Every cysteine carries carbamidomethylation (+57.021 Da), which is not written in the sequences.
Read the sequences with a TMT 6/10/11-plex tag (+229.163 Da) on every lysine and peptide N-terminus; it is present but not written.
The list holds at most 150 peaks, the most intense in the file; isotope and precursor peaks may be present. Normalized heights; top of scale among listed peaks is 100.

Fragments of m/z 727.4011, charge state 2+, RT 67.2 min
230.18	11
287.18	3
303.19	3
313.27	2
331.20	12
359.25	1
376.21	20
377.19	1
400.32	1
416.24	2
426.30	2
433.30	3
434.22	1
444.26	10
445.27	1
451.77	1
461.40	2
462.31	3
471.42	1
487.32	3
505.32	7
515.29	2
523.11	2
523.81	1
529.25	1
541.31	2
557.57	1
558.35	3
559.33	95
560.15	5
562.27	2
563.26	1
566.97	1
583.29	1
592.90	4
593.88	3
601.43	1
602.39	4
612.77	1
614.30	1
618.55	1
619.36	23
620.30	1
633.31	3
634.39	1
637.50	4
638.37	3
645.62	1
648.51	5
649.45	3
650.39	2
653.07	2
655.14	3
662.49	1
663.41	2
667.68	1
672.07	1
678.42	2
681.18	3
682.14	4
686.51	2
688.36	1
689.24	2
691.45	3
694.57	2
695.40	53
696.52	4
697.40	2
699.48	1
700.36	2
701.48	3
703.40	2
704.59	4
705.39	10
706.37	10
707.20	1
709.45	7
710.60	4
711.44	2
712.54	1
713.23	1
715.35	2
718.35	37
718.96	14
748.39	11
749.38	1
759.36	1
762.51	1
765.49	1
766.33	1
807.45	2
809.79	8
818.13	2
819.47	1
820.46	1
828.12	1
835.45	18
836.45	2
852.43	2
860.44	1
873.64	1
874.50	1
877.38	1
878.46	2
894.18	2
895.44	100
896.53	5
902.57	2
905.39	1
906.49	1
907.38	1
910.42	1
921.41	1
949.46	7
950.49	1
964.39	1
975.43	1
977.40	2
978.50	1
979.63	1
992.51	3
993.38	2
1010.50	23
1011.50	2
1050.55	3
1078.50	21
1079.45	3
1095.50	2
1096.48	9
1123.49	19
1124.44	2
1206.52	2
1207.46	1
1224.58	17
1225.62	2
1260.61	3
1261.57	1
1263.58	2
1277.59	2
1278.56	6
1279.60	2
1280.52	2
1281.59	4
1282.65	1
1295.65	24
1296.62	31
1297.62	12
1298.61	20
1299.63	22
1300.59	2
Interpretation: TLDFENEK
ID confidence: secure
Elemental formula: C59[13C]8H106N12[15N]2O21
Monoisotopic mass: 1452.7866 Da
Matched intensity: 51%
Protein: Centrosomal protein of 55 kDa (CEP55, Q53EZ4)
Species: Homo sapiens
Neutral mass: 1452.788 Da
Cleavage: one end was not made by the enzyme
Peak annotations:
mz,ion
376.21,y1+
505.32,y2+
619.36,y3+
748.39,y4+
895.44,y5+
1010.50,y6+
1123.49,y7+
562.27,y7++
331.20,b1+
444.26,b2+
559.33,b3+
835.45,b5+
949.46,b6+
1078.50,b7+
487.32,y2-H2O+
602.39,y3-NH3+
878.46,y5-NH3+
992.51,y6-H2O+
426.30,b2-H2O+
303.19,a1+
807.45,a5+
1050.55,a7+
718.35,parent-H2O++
377.19,y1+ 13C
445.27,b2+ 13C
560.15,b3+ 13C
620.30,y3+ 13C
749.38,y4+ 13C
836.45,b5+ 13C
896.53,y5+ 13C
950.49,b6+ 13C
1011.50,y6+ 13C
1079.45,b7+ 13C
1124.44,y7+ 13C

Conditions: This one is from Homo sapiens. Conditions of this sample: run type: fraction series; strain: Jurkat; material: cells; health: T-cell acute lymphoblastic leukemia cell line; time: 4 hours; tmt channels: vehicle (DMSO) x3, ALV1 1 µM, ALV2 1 µM; fraction: 5. Cleavage enzyme: trypsin. For these measurements the instrument was Orbitrap Fusion Lumos and fragmentation was done by CID. MS2 resolution: low (0.5 m/z tolerance).